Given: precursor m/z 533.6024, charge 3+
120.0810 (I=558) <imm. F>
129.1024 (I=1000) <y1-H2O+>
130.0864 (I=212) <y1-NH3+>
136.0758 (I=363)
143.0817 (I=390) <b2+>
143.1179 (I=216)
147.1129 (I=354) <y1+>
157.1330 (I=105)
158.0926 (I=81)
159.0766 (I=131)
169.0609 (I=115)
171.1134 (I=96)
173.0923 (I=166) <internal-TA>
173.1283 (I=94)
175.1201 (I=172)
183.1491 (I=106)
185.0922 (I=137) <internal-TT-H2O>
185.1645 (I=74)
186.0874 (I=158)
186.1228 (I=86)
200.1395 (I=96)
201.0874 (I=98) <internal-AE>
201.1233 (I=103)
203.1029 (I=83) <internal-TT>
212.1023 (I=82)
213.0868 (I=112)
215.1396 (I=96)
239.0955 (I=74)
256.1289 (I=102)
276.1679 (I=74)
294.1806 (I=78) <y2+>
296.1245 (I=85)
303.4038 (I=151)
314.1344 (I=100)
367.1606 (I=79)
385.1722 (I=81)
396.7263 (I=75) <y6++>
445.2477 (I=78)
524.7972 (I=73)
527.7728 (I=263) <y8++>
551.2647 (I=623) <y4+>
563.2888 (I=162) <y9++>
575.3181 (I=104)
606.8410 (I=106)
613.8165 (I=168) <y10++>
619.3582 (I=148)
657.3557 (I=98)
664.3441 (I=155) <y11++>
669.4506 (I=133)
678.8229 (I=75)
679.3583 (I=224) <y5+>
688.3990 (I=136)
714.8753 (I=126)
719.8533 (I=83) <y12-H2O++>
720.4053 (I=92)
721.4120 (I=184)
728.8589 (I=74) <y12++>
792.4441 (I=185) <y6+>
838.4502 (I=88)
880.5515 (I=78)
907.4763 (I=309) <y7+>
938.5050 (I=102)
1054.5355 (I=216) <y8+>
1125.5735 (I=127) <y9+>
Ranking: {"AAETTAFDIKPC[+57.0215]FK": "99%"}
PTMs: carbamidomethylation on C12 | Chemical formula: C72H111N17O22S | Precursor mass error: +2.7 ppm | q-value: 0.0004 | Cleavage: one end was not made by the enzyme | Order not shown by the fragments: P11-C12

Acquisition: Digestion protease: trypsin. The fragments were produced by HCD.